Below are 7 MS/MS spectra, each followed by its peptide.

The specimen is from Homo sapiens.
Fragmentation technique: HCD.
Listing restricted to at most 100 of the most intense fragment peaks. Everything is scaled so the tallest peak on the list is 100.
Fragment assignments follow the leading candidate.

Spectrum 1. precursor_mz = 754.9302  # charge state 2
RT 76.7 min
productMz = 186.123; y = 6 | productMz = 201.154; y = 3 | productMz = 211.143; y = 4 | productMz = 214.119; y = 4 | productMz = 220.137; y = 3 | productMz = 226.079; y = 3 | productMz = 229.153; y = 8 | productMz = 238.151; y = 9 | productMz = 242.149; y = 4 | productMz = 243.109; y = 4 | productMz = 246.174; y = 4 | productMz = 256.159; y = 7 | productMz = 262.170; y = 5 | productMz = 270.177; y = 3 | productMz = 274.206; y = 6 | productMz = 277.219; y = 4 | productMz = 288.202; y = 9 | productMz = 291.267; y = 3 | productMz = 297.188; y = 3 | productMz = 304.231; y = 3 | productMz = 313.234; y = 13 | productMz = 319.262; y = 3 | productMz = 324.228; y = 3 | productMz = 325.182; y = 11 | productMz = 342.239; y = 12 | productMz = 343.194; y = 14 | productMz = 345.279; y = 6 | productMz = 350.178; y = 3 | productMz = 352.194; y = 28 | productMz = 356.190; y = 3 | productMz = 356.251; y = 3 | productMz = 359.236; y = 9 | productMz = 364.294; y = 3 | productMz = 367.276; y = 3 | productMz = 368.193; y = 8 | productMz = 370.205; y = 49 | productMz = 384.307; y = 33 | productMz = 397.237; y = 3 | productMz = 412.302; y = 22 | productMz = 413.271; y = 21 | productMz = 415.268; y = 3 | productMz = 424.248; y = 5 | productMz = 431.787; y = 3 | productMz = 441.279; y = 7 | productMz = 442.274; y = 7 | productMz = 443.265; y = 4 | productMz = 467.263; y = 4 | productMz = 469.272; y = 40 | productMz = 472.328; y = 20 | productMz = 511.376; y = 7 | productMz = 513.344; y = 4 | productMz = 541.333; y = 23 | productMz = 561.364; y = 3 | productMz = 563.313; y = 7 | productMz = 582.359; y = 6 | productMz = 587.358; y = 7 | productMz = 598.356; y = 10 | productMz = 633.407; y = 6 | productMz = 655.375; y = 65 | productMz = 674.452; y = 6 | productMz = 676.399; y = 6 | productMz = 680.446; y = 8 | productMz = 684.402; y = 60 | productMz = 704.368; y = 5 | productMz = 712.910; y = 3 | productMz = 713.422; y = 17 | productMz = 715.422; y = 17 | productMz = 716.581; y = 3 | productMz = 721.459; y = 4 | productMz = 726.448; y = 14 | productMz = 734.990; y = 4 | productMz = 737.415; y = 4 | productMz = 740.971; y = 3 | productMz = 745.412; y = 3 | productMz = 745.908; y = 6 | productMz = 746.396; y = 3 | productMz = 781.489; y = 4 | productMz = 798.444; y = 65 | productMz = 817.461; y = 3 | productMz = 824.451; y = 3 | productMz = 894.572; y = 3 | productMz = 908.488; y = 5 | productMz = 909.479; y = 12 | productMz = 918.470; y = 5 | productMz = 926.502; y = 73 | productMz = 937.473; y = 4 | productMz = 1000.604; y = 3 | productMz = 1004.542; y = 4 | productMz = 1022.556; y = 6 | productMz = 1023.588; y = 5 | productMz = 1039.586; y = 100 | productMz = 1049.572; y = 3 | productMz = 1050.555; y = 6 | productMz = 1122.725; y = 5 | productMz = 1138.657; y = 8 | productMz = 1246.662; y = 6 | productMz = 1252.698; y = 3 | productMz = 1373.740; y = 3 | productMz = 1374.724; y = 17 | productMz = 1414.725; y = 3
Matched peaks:
  229.153 a2
  288.202 y2
  343.194 a3
  356.190 int. LQN
  359.236 y3
  472.328 y4
  684.402 y6
  798.444 y7
  908.488 y8-18
  909.479 y8-17
  926.502 y8
  1022.556 y9-17
  1039.586 y9
  1138.657 y10
  1252.698 y11
Suggested sequence: [Acetyl]-ITNVLQNPDLALR
How sure: fairly confident
Monoisotopic mass: 1507.8358 Da

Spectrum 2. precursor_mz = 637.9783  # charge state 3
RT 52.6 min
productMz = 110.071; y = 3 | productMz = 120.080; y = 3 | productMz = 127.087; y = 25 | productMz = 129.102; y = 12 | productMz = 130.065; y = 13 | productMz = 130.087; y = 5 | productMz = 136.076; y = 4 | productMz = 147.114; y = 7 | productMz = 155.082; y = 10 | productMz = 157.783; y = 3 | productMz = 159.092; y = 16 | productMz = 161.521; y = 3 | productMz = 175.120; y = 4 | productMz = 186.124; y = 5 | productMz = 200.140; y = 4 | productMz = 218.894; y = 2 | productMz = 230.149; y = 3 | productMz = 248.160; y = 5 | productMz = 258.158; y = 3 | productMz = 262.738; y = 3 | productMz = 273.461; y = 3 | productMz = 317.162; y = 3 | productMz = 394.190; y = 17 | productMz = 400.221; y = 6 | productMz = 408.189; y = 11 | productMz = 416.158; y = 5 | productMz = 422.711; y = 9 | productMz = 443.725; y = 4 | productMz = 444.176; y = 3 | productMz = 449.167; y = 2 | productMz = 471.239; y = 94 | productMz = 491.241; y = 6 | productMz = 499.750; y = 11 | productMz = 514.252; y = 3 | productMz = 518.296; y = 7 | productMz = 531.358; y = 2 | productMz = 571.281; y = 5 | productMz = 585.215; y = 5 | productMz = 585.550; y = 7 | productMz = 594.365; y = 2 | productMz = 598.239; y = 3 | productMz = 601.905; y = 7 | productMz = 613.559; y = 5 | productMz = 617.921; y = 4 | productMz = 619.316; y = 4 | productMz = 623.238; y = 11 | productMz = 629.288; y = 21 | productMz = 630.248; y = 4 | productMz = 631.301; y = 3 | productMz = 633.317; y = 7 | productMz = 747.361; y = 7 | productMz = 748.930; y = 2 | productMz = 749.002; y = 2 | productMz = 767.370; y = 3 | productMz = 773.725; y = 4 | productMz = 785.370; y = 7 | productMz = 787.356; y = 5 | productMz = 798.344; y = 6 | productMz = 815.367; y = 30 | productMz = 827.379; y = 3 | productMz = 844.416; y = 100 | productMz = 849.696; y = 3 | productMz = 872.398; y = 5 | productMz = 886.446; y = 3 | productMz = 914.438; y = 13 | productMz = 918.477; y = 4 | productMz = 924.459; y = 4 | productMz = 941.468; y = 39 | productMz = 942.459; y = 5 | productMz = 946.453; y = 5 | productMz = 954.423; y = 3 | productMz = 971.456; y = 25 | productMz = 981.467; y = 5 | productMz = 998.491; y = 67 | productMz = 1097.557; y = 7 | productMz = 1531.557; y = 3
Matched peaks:
  127.087 int. GP-28
  129.102 y1-18
  130.087 y1-17
  147.114 y1
  155.082 int. GP
  159.092 imm W
  186.124 b2
  230.149 y2-18
  248.160 y2
  317.162 y6^2
  400.221 b4
  408.189 b7^2
  416.158 int. NDW
  422.711 y8^2
  471.239 y9^2
  491.241 y10-17^2
  499.750 y10^2
  518.296 y5
  629.288 b6
  631.301 b12-18^2
  633.317 y6
  747.361 y7
  798.344 b7-17
  815.367 b7
  827.379 y8-17
  844.416 y8
  886.446 a8
  914.438 b8
  941.468 y9
  954.423 b9-17
  971.456 b9
  981.467 y10-17
  998.491 y10
  1097.557 y11
Suggested sequence: GKDVNDWVGPPNDNGVTK
How sure: confident
Monoisotopic mass: 1910.9123 Da

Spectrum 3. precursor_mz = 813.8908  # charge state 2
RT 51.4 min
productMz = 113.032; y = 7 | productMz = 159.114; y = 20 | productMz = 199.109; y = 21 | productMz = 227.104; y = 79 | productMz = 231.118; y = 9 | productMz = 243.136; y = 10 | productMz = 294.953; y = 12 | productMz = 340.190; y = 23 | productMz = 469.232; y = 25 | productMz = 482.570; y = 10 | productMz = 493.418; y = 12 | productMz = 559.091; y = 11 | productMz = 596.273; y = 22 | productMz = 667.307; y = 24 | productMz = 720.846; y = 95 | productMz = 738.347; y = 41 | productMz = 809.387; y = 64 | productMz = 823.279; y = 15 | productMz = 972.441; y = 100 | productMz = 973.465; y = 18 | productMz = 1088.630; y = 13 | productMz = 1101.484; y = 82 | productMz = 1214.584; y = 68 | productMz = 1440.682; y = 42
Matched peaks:
  159.114 a2
  199.109 int. PE-28
  227.104 int. PE
  243.136 int. EL
  340.190 int. PEL
  469.232 int. PELE
  596.273 y4
  667.307 y5
  720.846 y12^2
  738.347 y6
  809.387 y7
  972.441 y8
  1101.484 y9
  1214.584 y10
  1440.682 y12
Suggested sequence: SVPELEYAAAEYER
How sure: confident
Monoisotopic mass: 1625.7573 Da

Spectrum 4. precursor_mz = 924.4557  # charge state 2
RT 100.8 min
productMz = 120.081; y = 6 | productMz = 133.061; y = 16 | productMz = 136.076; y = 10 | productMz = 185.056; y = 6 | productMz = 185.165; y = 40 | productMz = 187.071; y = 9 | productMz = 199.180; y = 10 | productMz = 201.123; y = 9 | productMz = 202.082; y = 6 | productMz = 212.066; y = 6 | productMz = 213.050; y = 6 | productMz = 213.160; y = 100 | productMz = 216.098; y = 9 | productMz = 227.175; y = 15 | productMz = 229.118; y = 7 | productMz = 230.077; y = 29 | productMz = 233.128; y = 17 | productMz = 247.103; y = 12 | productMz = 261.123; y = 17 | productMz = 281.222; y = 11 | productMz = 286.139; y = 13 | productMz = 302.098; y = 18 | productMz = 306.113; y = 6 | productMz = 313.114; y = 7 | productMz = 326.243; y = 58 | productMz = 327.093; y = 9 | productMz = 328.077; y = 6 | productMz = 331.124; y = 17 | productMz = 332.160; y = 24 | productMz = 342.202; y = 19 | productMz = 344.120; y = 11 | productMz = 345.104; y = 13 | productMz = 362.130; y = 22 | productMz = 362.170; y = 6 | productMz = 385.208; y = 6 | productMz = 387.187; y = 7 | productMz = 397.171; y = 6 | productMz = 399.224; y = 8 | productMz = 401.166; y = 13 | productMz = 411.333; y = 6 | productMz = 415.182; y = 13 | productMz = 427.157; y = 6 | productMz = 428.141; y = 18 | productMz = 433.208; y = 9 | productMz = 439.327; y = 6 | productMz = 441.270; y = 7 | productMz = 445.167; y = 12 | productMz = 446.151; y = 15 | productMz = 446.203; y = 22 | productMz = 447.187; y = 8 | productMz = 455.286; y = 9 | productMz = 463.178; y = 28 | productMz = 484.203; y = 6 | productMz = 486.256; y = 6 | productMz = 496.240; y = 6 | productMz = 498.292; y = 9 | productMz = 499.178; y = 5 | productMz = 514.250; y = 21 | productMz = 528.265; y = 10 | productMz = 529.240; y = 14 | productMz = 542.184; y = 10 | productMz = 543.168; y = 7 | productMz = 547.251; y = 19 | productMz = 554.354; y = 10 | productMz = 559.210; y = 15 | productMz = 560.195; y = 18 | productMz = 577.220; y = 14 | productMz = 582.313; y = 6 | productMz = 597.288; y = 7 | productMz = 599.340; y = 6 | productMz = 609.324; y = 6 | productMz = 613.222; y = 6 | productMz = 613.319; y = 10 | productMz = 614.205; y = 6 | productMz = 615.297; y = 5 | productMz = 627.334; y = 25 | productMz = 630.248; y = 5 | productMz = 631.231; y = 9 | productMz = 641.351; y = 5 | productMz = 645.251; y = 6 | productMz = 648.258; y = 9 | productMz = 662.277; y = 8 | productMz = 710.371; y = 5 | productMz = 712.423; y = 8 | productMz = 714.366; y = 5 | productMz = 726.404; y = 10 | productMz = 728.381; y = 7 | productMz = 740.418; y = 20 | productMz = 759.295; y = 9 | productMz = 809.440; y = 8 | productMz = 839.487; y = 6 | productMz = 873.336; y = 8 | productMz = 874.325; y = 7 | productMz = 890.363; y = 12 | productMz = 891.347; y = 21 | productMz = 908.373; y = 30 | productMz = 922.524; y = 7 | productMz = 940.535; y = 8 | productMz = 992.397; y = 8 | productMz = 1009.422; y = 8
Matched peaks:
  133.061 y1
  136.076 imm Y
  185.165 a2
  187.071 int. GE
  199.180 int. LL-28
  201.123 int. VT
  213.160 b2
  216.098 int. NT
  227.175 int. LL
  229.118 int. LD
  230.077 y2-17
  233.128 int. PY-28
  247.103 y2
  261.123 int. PY
  286.139 int. LDG
  302.098 int. DGE
  313.114 int. NTN[Deamidated]-18
  326.243 b3
  331.124 int. NTN[Deamidated]
  332.160 int. PYA
  342.202 int. LLD
  344.120 y3-18
  345.104 y3-17
  362.130 y3
  362.170 int. TPY
  387.187 int. GEVT
  399.224 int. LLDG
  401.166 int. DGEV
  411.333 a4
  415.182 int. LDGE
  433.208 int. TPYA
  439.327 b4
  445.167 y4-18
  446.151 y4-17
  446.203 int. PYAN
  455.286 int. LLLD
  463.178 y4
  547.251 int. PYANT
  554.354 b5
  559.210 y5-18
  560.195 y5-17
  577.220 y5
  630.248 y6-18
  631.231 y6-17
  648.258 y6
  662.277 int. PYANTN[Deamidated]
  712.423 a7
  740.418 b7
  839.487 b8
  890.363 y8-18
  891.347 y8-17
  908.373 y8
  922.524 b9-18
  940.535 b9
  992.397 y9-17
  1009.422 y9
Suggested sequence: VLLLDGEVTPYANTN[Deamidated]NN
How sure: fairly confident
Monoisotopic mass: 1846.8949 Da

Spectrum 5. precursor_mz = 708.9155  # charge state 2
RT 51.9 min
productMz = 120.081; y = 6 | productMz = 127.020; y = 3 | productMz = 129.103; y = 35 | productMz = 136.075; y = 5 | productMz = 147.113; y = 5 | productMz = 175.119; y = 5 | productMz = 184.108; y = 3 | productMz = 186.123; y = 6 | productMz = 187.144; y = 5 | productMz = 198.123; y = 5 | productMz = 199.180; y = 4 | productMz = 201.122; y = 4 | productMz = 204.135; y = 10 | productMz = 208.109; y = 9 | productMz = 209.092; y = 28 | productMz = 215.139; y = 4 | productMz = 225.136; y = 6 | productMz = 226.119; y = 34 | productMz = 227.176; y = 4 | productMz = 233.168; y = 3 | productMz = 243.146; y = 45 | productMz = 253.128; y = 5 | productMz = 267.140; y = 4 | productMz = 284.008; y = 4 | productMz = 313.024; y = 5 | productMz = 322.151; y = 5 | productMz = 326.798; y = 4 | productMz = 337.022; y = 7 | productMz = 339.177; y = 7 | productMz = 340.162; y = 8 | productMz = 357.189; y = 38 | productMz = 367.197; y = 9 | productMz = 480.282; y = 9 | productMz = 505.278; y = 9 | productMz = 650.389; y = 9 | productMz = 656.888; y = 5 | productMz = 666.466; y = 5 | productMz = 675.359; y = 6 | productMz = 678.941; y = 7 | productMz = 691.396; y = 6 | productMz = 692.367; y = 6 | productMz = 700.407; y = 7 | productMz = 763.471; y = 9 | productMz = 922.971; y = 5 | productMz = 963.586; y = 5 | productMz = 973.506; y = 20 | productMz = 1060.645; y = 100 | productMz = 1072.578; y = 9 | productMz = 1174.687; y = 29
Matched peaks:
  129.103 y1-18
  136.075 imm Y
  147.113 y1
  186.123 y2-18
  199.180 int. LL-28
  201.122 int. SL
  204.135 y2
  225.136 b2-18
  226.119 b2-17
  227.176 int. LL
  243.146 b2
  339.177 b3-18
  340.162 b3-17
  357.189 b3
  367.197 y3
  480.282 y4
  650.389 y6
  700.407 parent-17^2
  763.471 y7
  963.586 y9
  1060.645 y10
  1174.687 y11
Suggested sequence: NKNPSLLGILYGK
How sure: confident
Monoisotopic mass: 1415.8136 Da

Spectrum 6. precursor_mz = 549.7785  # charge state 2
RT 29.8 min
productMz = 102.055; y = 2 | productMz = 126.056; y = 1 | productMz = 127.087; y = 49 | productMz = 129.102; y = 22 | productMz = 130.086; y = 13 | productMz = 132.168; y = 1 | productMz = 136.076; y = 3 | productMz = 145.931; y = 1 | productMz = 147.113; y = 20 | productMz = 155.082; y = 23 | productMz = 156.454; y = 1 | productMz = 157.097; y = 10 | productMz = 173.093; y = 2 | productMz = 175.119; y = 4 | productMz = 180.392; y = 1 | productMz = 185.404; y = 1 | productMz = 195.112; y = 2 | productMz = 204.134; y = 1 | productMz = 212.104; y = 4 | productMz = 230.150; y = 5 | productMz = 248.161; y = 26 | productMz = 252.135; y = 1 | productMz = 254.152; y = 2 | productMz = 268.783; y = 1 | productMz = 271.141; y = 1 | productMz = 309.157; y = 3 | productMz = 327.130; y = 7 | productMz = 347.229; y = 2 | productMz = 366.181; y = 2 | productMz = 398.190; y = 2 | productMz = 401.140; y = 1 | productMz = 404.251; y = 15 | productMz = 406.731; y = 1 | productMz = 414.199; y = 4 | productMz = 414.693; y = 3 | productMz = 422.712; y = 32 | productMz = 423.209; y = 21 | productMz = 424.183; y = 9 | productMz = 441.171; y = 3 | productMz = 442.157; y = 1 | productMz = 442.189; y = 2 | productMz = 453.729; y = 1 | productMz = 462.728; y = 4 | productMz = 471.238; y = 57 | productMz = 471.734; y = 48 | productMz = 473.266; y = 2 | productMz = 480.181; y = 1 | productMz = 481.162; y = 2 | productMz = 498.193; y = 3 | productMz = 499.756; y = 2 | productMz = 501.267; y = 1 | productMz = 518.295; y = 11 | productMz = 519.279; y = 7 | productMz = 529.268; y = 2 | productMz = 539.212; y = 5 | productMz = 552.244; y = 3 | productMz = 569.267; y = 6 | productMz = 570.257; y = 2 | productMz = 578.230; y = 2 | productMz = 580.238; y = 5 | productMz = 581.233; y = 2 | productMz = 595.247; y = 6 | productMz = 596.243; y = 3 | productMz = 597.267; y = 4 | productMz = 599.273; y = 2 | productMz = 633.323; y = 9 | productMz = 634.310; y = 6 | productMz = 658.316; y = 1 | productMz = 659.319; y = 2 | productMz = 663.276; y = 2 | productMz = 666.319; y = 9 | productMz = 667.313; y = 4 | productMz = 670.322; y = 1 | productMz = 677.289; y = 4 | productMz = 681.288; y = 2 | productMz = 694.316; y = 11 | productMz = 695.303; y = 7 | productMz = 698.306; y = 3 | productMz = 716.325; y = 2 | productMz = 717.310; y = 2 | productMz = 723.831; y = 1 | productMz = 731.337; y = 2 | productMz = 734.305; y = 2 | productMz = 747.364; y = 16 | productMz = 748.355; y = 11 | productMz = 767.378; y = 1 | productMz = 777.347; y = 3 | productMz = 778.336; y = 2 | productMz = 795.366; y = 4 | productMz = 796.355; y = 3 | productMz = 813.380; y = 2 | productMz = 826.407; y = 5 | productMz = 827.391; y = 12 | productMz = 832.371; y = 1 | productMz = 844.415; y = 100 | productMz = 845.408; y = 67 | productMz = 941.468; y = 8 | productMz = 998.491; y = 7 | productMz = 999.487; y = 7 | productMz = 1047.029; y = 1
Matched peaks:
  127.087 int. GP-28
  129.102 a2
  130.086 y1-17
  147.113 y1
  155.082 int. GP
  157.097 b2
  195.112 int. PP
  212.104 int. PN
  230.150 y2-18
  248.161 y2
  252.135 int. GPP
  254.152 b3
  271.141 int. NGV
  309.157 int. PPN
  327.130 int. PND
  347.229 y3
  401.140 int. NDNG
  404.251 y4
  414.199 y8-17^2
  422.712 y8^2
  424.183 int. PPND
  441.171 int. PNDN
  462.728 y9-17^2
  471.238 y9^2
  498.193 int. PNDNG
  501.267 y5-17
  518.295 y5
  595.247 int. PPNDNG
  597.267 int. PNDNGV
  633.323 y6
  666.319 a7
  677.289 b7-17
  694.316 b7
  734.305 b8-17
  747.364 y7
  826.407 y8-18
  827.391 y8-17
  844.415 y8
  941.468 y9
  998.491 y10
  999.487 y10 iso1
Suggested sequence: VGPPNDNGVTK picked at isotope +1
How sure: fairly confident
Monoisotopic mass: 1096.5513 Da

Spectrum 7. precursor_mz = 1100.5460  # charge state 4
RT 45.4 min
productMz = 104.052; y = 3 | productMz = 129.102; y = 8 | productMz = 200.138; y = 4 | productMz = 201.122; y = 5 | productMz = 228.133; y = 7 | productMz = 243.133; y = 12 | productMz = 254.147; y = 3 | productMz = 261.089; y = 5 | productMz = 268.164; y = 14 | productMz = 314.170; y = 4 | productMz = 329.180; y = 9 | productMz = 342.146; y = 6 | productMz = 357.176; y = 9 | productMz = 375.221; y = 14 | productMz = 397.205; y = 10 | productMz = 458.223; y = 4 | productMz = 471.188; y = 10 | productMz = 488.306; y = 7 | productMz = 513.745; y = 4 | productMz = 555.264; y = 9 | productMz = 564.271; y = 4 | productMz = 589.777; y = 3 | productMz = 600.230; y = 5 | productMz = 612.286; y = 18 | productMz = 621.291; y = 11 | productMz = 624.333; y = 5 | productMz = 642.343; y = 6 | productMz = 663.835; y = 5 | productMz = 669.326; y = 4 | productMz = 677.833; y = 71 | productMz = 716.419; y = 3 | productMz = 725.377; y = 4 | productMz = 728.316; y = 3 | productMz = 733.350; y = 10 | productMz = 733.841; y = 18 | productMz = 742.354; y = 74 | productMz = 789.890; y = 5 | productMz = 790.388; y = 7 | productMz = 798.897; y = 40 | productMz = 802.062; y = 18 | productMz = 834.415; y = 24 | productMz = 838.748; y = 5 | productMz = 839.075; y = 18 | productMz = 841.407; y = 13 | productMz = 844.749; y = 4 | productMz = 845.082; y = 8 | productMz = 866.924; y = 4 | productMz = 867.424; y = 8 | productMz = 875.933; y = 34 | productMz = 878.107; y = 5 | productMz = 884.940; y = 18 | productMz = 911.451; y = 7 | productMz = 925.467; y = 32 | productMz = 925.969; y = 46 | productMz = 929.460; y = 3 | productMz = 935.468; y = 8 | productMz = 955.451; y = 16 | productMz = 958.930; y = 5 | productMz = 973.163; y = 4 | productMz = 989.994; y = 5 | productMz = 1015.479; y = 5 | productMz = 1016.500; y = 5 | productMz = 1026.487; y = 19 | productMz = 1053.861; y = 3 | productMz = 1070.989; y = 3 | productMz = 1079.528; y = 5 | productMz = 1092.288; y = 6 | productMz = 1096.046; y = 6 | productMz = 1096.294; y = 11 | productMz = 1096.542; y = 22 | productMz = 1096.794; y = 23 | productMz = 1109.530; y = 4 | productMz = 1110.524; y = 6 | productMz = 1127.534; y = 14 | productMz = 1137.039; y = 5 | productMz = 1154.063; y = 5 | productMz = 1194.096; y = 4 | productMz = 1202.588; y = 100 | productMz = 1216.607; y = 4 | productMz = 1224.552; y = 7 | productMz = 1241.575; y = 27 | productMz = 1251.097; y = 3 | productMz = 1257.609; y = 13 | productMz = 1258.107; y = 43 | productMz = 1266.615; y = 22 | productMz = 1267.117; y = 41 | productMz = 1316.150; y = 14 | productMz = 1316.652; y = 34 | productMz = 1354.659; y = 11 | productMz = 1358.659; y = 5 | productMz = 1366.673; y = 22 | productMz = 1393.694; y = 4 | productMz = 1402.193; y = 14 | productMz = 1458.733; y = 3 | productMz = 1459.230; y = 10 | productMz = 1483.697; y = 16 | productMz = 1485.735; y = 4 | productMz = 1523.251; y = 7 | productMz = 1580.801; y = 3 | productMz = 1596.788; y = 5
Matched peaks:
  104.052 imm M
  200.138 int. LN-28
  201.122 int. TV
  228.133 int. LN
  243.133 int. IE
  261.089 int. ME
  314.170 int. ELA
  329.180 int. TNI
  342.146 b3
  357.176 int. NIE
  375.221 y3
  458.223 int. TNIE
  471.188 b4
  488.306 y4
  513.745 b9^2
  555.264 b10-18^2
  564.271 b10^2
  600.230 b5
  612.286 b11-18^2
  621.291 b11^2
  669.326 b12-17^2
  677.833 b12^2
  716.419 y6
  733.350 b13-18^2
  733.841 b13-17^2
  742.354 b13^2
  789.890 b14-18^2
  790.388 b14-17^2
  798.897 b14^2
  802.062 y20^3
  834.415 b15^2
  841.407 b7
  844.749 y21^3
  845.082 y21^3 iso1
  875.933 b16-18^2
  884.940 b16^2
  911.451 y23^3
  925.467 b17-18^2
  925.969 b17-18^2 iso1
  955.451 b8
  989.994 b18-17^2
  1026.487 b9
  1096.046 parent-18^4
  1096.294 parent-17^4
  1096.542 parent-17^4 iso1
  1096.794 parent-17^4 iso2
  1109.530 b10-18
  1127.534 b10
  1154.063 y19^2
  1202.588 y20^2
  1224.552 b11-17
  1241.575 b11
  1257.609 y21-18^2
  1258.107 y21-17^2
  1266.615 y21^2
  1267.117 y21^2 iso1
  1316.150 y22^2
  1316.652 y22^2 iso1
  1354.659 b12
  1366.673 y23^2
  1402.193 y24^2
  1458.733 y25^2
  1459.230 y25^2 iso1
  1483.697 b13
  1523.251 y26^2
  1596.788 b14
Suggested sequence: [Gln->pyro-Glu]-QVMEEKLNATNIELATVQPGQNFHMFTKEELEEVIKDI
How sure: confident
Monoisotopic mass: 4398.1763 Da